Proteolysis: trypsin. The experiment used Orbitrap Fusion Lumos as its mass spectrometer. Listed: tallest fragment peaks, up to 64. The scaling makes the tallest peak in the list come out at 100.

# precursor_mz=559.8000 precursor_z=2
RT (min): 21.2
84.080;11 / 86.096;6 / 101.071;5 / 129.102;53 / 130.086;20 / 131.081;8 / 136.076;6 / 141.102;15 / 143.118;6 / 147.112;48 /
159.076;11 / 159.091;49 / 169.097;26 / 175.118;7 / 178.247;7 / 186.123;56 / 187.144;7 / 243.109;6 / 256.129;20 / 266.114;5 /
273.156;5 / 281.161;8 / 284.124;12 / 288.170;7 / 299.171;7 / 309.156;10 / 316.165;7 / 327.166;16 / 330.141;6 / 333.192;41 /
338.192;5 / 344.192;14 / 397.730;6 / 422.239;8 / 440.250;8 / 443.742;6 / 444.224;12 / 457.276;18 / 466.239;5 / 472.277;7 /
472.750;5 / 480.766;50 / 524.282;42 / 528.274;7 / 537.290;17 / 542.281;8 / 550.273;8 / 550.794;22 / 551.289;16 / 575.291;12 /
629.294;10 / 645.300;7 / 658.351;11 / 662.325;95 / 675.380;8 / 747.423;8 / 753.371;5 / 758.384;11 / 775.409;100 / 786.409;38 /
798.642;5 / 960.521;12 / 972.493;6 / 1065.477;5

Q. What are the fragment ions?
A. {"84.080": "immonium K-NH3", "86.096": "immonium L/I", "101.071": "immonium Q", "129.102": "y1-H2O", "130.086": "y1-NH3", "131.081": "a2", "147.112": "y1", "159.076": "b2", "159.091": "immonium W", "243.109": "internal NQ", "273.156": "internal SK(cam)", "316.165": "y2-NH3", "327.166": "b3-NH3", "330.141": "internal SNQ", "333.192": "y2", "344.192": "b3", "440.250": "b4-NH3", "444.224": "y3-NH3", "457.276": "b4", "480.766": "y7++", "524.282": "y8++", "550.794": "parent-H2O++", "551.289": "parent-NH3++", "575.291": "y4", "645.300": "y5-NH3", "658.351": "b6", "662.325": "y5", "758.384": "y6-NH3", "775.409": "y6", "786.409": "b7", "960.521": "y7", "972.493": "b8"}

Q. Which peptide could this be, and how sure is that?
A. ASK(cam)ISNQWK
Posterior probability: 0.90